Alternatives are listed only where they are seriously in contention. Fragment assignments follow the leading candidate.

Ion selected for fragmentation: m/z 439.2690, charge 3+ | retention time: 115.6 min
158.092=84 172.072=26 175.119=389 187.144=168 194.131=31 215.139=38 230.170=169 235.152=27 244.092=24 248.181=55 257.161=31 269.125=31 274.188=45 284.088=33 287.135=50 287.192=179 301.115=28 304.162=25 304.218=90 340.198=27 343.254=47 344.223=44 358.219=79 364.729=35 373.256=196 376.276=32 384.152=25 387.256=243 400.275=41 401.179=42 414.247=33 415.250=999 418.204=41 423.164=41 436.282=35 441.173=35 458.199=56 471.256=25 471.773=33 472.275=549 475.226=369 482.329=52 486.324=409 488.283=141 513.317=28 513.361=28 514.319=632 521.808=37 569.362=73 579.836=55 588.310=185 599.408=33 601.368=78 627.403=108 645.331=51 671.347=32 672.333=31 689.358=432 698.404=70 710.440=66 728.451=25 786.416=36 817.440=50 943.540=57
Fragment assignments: 158.092 (y1-NH3), 175.119 (y1), 230.170 (whole tag), 257.161 (y2-NH3), 274.188 (y2), 343.254 (b1), 358.219 (b4^2+), 373.256 (y3), 471.256 (y4-NH3), 472.275 (b6^2+), 482.329 (b2-NH3), 488.283 (y4), 521.808 (b7^2+), 569.362 (b3-NH3), 601.368 (y5), 698.404 (b4-NH3), 817.440 (y7), 943.540 (b6)
Best candidate: (tmt)-LRSELDVVR (prob. 0.99)
Intensity explained: 30%
Bonds covered: 7 of 8
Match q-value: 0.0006
Protein match: TOM1-like protein 2 (TOM1L2, Q6ZVM7)
Location: 224-232
Measured neutral mass: 1314.785 Da
Residues the ladder does not order: S3-E4

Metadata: Derived from Homo sapiens. Conditions of this sample: material: lung tissue; clinical group: never-smoker lung adenocarcinoma without EGFR or ALK alteration; extract: tryptic peptides, high-pH reversed-phase fraction, global proteome; fraction: 15. Proteolysis was carried out with trypsin. MS2 spectra: HCD, acquired on Q Exactive.